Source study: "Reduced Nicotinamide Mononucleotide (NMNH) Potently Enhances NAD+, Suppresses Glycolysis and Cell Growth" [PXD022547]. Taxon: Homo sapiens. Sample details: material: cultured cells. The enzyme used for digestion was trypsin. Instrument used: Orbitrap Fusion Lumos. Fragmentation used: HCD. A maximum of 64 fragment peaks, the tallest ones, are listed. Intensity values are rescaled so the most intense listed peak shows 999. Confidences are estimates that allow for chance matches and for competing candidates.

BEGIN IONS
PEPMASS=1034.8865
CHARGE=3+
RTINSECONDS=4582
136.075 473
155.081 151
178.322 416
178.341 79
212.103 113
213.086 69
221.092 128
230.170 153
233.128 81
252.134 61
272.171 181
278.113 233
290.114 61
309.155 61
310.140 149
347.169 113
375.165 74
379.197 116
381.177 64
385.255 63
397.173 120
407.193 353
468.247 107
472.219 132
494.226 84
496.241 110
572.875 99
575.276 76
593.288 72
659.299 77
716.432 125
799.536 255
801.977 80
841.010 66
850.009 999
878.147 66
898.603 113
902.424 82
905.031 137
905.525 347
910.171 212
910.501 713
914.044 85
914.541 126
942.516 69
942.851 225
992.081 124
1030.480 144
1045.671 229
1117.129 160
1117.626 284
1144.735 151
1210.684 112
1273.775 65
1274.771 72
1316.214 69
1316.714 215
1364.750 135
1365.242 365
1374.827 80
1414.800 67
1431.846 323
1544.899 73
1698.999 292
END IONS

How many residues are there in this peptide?
It contains 28 residues.

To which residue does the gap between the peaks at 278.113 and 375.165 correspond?
Gap: 97.052 | Match: proline (P) | Residue mass: 97.053

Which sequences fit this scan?
YGGPPPDSVYSGVQPGIGTEVFVGK(+229.16)IPR (high)

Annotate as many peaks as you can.
850.009 y14++ | 136.075 immonium Y | 1365.242 y24++ iso1 | 407.193 PPPD internal | 905.525 y15-NH3++ | 1431.846 y11 | 1698.999 y14 | 1117.626 y19++ iso1 | 799.536 y5 | 278.113 b3 | 1045.671 y7 | 942.851 y25+++ iso1 | 272.171 y2 | 1117.129 y19++ | 230.170 cleaved tag | 155.081 GP internal | 1144.735 y8 | 310.140 PPD internal | 905.031 y15-H2O++ | 1364.750 y24++ | 472.219 b5 | 221.092 b2 | 914.541 y15++ iso1 | 716.432 y11++ | 992.081 y17++ | 397.173 PPDS internal | 898.603 y6 | 347.169 a4 | 212.103 GGP internal | 496.241 PPDSV internal | 572.875 y8++ | 914.044 y15++ | 494.226 PPPDS internal | 1374.827 y10 | 659.299 PPDSVY internal | 375.165 b4 | 1274.771 y9 iso1 | 593.288 PPPDSV internal | 213.086 PD internal | 942.516 y25+++ | 1316.214 y23++ | 841.010 y14-H2O++ | 1273.775 y9 | 385.255 y3 | 309.155 GGPP internal | 252.134 GPP internal